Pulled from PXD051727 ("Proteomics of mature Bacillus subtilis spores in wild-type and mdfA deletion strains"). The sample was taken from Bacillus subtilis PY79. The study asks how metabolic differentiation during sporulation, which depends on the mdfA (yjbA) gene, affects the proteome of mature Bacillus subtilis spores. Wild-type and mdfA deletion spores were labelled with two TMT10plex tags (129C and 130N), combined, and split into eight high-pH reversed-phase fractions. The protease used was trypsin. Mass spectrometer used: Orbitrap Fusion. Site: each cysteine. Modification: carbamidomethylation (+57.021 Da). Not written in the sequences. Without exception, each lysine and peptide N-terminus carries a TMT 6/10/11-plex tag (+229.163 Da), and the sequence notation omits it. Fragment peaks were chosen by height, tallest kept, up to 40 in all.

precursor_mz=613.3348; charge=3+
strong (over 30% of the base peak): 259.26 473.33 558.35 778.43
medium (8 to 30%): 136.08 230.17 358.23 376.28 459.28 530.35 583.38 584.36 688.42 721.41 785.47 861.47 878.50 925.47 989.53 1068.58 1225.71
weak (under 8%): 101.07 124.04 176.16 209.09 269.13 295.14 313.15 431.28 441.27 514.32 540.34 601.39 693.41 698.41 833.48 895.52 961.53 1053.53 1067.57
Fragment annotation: 376.28 = y1; 473.33 = y2; 601.39 = y3; 688.42 = y4; 785.47 = y5; 358.23 = b1; 459.28 = b2; 558.35 = b3; 721.41 = b4; 778.43 = b5; 925.47 = b6; 1053.53 = b7; 583.38 = y3-H2O; 584.36 = y3-NH3; 895.52 = y6-H2O; 441.27 = b2-H2O; 540.34 = b3-H2O; 861.47 = b6-CH4SO; 989.53 = b7-CH4SO; 431.28 = a2; 530.35 = a3; 693.41 = a4; 295.14 = int. QPS-H2O; 313.15 = int. QPS; 101.07 = Q immonium; 136.08 = Y immonium; 230.17 = intact tag
Proposed peptide: QTVYGM(ox)QPSQPK (0.99)
Chemical formula: C75[13C]8H134N18[15N]2O24S
Calculated mass: 1836.9810 Da
Mass error: +0.9 ppm
Explained intensity: 77%
Bonds covered: 11 of 11
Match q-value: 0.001
Observed mass: 1836.983 Da
Termini: one end was not made by the enzyme
Residues the ladder does not order: none